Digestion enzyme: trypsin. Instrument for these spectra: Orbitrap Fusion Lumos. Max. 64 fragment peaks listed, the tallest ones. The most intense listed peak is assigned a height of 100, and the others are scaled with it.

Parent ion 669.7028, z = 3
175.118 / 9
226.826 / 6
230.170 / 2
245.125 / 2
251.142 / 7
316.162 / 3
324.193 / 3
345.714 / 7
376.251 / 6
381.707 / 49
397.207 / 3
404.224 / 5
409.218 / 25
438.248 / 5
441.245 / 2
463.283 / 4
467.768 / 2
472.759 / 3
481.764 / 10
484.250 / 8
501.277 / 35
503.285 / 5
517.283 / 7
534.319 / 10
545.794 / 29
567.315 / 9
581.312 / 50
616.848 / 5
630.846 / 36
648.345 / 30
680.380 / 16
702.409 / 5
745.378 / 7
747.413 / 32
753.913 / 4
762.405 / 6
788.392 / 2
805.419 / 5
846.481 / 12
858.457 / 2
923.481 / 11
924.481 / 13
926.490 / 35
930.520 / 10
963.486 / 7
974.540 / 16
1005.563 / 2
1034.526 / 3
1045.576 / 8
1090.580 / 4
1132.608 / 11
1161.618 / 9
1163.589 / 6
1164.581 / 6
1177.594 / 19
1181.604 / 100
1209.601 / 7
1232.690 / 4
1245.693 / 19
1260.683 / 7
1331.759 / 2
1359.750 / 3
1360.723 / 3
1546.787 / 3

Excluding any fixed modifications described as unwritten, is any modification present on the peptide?
Yes (a TMTpro tag on the N-terminus).

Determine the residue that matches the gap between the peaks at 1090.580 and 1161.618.
Gap: 71.038 | Match: alanine (A) | Residue mass: 71.037

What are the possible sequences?
(+304.21)-RGEDISAGAVVFPAGTR
Confidence: very high

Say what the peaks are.
175.118,y1
251.142,y5++
316.162,y3-NH3
324.193,b3++
381.707,b4++
404.224,y4
438.248,b5++
472.759,b6-H2O++
481.764,b6++
484.250,y5-NH3
501.277,y5
517.283,b7++
545.794,b8++
581.312,b9++
630.846,b10++
648.345,y6
680.380,b11++
745.378,y15++
747.413,y7
753.913,b12++
762.405,b4
846.481,y8
858.457,b5-NH3
974.540,y10
1045.576,y11
1090.580,b8
1132.608,y12
1161.618,b9
1232.690,a10
1245.693,y13
1260.683,b10
1331.759,a11
1359.750,b11
1360.723,y14
1546.787,y16

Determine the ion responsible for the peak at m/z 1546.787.
The annotation at m/z 1546.787 is y16, which stands for the last 16 residues (GEDISAGAVVFPAGTR), charge 1+.

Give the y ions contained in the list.
y1, y4, y5, y6, y7, y8, y10, y11, y12, y13, y14, y15 and y16.

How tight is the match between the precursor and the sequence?
Expected m/z 669.7029; deviation -0.2 ppm.

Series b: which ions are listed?
b3, b4, b5, b6, b7, b8, b9, b10, b11 and b12.